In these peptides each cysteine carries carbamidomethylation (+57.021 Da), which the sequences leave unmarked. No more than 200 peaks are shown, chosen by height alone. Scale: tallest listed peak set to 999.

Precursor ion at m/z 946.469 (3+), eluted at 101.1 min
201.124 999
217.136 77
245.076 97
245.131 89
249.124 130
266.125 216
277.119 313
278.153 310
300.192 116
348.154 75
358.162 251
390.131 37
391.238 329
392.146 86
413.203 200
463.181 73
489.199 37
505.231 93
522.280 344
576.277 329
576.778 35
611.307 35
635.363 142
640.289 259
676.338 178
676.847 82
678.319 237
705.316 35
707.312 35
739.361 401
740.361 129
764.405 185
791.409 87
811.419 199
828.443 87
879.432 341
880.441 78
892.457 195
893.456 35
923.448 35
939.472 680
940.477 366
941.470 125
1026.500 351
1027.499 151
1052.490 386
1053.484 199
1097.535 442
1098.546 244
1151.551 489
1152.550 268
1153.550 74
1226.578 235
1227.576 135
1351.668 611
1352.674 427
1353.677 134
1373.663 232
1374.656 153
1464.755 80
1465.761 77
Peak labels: 278.153 (y2), 391.238 (y3), 522.280 (y4), 635.363 (y5), 764.405 (y6), 879.432 (y7), 1026.500 (y8), 1097.535 (y9), 1226.578 (y10), 201.124 (b2), 300.192 (b3), 811.419 (b7), 939.472 (b8), 1351.668 (b12), 676.338 (b12^2+), 1464.755 (b13), 678.319 (y11-H2O^2+), 217.136 (int. LM-CO), 245.076 (int. DE), 245.131 (int. LM), 249.124 (int. FE-CO), 266.125 (int. HQ), 277.119 (int. FE), 348.154 (int. FEA), 358.162 (int. DEL), 392.146 (int. FDE), 413.203 (int. PSID), 463.181 (int. EAFD), 489.199 (int. DELM), 505.231 (int. DIFE), 880.441 (y7 M+1), 940.477 (b8 M+1), 1027.499 (y8 M+1), 1098.546 (y9 M+1), 1227.576 (y10 M+1), 1352.674 (b12 M+1), 1353.677 (b12 M+2), 1465.761 (b13 M+1)
ID: TVVCTIHQPSIDIFEAFDELMLMK
Chance of being right: 99%
PTMs: only the fixed ones
Formula: C127H201N29O38S3
Share of listed intensity explained: 71%
Precursor neutral mass: 2836.385 Da
Order not fixed by the main ion series: T1-V2, C4-H7, P9-D12, M23-K24

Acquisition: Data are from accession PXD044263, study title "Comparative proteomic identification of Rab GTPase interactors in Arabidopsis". Sample: Arabidopsis thaliana. Sample conditions: strain: Col-0; material: roots; treatment: naphthyl acetic acid; dose: 5 µM; time: 3 days after treatment (17 days growth); medium: 0.3x Murashige and Skoog, 1% sucrose, liquid; extract: anti-GFP co-immunoprecipitation of crosslinked microsomes. Proteins were digested with trypsin. Instrument = Q Exactive.